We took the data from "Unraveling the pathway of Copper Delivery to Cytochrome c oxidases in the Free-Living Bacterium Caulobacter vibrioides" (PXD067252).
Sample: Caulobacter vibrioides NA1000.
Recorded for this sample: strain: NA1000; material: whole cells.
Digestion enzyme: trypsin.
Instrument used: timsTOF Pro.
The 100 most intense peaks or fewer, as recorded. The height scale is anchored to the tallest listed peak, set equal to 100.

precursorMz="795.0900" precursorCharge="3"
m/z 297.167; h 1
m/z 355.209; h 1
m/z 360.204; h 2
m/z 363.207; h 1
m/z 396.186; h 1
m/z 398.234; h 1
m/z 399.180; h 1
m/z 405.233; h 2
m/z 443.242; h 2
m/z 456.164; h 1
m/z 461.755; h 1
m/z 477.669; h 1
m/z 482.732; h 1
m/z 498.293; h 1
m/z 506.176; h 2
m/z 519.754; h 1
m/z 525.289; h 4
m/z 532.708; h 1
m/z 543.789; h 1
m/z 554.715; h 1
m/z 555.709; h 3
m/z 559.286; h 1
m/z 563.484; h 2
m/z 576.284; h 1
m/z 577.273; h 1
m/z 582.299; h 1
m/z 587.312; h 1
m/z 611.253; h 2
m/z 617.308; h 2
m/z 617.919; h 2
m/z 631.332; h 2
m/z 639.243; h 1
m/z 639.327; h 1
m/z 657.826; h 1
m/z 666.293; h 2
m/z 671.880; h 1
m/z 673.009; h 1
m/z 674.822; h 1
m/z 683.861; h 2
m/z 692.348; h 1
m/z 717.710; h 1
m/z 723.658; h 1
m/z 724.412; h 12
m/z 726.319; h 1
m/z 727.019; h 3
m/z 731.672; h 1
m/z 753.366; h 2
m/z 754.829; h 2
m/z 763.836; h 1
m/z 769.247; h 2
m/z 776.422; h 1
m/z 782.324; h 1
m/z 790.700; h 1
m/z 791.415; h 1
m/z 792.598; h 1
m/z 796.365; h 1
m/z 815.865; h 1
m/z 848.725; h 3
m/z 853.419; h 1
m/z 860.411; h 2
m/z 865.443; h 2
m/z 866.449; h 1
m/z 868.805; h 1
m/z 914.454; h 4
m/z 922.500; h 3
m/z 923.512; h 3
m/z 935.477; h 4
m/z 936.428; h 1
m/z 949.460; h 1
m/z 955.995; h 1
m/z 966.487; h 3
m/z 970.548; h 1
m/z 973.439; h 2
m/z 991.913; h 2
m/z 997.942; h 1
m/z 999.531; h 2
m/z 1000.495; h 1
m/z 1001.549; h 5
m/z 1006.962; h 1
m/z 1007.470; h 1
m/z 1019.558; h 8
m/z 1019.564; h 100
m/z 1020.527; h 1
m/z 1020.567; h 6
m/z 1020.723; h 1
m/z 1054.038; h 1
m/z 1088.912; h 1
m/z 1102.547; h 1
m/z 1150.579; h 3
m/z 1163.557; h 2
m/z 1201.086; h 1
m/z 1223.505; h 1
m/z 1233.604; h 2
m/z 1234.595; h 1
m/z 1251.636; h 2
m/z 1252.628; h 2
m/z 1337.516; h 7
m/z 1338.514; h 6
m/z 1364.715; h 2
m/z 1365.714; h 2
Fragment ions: {"443.242": "y(4)", "724.412": "y(7) +PIA", "922.500": "y(9) +PT", "461.755": "y(9)^2", "1019.564": "y(10) +P", "853.419": "b(7)", "966.487": "b(8) +L", "1251.636": "b(11) +IDG", "1364.715": "b(12) +L", "1001.549": "y(10)-H2O", "949.460": "b(8)-NH3", "1233.604": "b(11)-H2O", "1020.567": "y(10) 13C", "1365.714": "b(12) 13C"}
Leading candidate: LTPYNTYLIDGLPPTPIANPGR
Confidence in the match: 0.90
Runners-up: none
Chemical formula: C110H171N27O32; Theoretical neutral mass: 2382.2583 Da; Error: -4.3 ppm; Protein: Endolytic murein transglycosylase (mltG, A0A0H3C7B6); Protein positions: 281-302; Protein's organism: Caulobacter vibrioides; Precursor neutral mass: 2382.248 Da